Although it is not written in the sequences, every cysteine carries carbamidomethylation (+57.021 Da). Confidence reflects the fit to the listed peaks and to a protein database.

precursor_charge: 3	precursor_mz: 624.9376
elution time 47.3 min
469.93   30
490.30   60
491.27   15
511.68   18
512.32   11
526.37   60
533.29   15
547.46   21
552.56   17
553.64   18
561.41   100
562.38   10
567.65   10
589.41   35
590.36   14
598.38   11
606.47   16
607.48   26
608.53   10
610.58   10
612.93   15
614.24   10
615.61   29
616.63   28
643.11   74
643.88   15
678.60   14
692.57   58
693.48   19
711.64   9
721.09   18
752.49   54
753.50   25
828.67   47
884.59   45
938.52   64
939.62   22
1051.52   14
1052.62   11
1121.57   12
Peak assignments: 490.30 = y4; 589.41 = y5; 752.49 = y6; 511.68 = b8^2+; 1121.57 = b9; 561.41 = b9^2+; 643.11 = b10^2+; 692.57 = b11^2+; 721.09 = b12^2+; 552.56 = b9-H2O^2+; 491.27 = y4 M+1; 590.36 = y5 M+1; 753.50 = y6 M+1
Peptide candidates: {"N[Deamidated]GCRPFCEVYVGEER": 0.40}

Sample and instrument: Sample: Mus musculus. The sample: run type: fraction series; material: brain; extract: whole proteome, in-gel tryptic digest; fraction: 3. Protease used: trypsin. The measurements used LTQ Orbitrap as the mass spectrometer and CID for fragmentation. Fragment tolerance: 0.5 m/z.